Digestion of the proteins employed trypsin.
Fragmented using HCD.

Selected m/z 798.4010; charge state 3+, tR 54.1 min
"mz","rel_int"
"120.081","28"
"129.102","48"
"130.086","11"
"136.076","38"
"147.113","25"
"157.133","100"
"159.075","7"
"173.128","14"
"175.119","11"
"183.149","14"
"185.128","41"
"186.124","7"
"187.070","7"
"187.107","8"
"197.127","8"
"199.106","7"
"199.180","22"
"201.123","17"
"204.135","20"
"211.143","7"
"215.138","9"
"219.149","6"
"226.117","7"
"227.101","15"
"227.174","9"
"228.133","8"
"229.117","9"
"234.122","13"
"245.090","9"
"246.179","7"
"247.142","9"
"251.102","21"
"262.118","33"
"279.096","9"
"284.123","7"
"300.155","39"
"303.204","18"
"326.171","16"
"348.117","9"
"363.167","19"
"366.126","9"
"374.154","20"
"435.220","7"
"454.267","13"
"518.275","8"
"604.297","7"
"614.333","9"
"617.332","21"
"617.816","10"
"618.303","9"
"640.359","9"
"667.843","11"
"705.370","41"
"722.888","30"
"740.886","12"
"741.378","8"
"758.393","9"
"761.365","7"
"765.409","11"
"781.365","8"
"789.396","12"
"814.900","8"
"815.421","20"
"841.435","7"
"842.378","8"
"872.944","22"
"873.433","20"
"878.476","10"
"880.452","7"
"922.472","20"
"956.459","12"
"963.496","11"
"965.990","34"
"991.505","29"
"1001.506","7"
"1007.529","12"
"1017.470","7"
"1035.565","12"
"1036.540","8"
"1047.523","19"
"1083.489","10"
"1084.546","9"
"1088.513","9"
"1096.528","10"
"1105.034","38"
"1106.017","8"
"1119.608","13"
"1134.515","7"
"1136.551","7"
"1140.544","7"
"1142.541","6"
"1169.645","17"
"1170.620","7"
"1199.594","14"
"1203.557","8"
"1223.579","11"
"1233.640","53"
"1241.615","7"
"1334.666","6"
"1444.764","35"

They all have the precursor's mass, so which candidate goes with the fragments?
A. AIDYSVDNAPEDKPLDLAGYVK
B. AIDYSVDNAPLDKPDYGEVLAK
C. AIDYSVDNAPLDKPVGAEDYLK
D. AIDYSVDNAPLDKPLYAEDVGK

Candidate D. Matching b and y ions: 15 for A, 16 for B, 15 for C and 18 for D.

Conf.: confident
Fragment matches: y1-H2O (129.102), y1-NH3 (130.086), imm(Y) (136.076), y1 (147.113), a2 (157.133), int. PL-CO (183.149), b2 (185.128), y2-H2O (186.124), y2-NH3 (187.107), int. ID-CO (201.123), y2 (204.135), int. PL (211.143), int. ID (229.117), int. YS (251.102), int. DY (279.096), b3 (300.155), y3 (303.204), int. PLD (326.171), int. DYS-H2O (348.117), int. DYS (366.126), int. PLDK (454.267), y11++ (617.816), y6 (618.303), y13++ (722.888), y7 (781.365), y15++ (815.421), y16++ (872.944), y17++ (922.472), y18++ (965.990), y9 (991.505), y19++ (1047.523), y20-NH3++ (1096.528), y20++ (1105.034), y10 (1119.608), b11-NH3 (1142.541), y13 (1444.764)